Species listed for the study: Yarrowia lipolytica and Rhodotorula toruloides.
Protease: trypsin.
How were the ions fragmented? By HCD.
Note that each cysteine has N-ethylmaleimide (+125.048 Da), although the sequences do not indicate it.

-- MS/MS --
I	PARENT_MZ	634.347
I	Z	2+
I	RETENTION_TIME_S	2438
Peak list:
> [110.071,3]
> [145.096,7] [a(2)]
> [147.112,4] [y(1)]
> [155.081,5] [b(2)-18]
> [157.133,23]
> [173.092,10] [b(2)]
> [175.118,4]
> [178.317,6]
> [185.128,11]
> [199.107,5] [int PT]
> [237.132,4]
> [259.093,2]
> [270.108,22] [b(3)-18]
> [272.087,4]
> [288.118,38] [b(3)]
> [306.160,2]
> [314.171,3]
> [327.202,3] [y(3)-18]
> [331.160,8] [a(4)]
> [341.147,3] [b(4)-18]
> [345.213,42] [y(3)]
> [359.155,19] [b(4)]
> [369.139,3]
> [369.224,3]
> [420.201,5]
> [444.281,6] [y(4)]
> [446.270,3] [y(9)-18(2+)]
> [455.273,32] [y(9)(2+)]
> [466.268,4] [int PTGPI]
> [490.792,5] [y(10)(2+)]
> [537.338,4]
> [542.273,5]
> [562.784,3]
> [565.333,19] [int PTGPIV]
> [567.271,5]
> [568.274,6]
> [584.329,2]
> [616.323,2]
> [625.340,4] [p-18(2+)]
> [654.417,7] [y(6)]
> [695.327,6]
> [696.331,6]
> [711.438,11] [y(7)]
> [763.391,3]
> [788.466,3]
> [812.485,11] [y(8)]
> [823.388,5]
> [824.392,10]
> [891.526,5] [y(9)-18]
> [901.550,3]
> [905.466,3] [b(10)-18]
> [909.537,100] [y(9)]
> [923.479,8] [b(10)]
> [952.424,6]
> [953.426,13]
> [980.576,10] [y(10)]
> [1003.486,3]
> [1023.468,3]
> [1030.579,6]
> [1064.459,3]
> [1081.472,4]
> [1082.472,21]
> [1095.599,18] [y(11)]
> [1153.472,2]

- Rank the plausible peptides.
  ATDAPTGPIVPTK, probability 99%
Probable second peptide in the scan: AIEEQQFNMR/2 at m/z 633.30, with y(1) 175.118 | b(2) 185.128 | y(2) 306.160 | b(3) 314.171 | y(3) 420.201 | y(4) 567.271 | y(5) 695.327 | y(6) 823.388 | y(7) 952.424 | y(8) 1081.472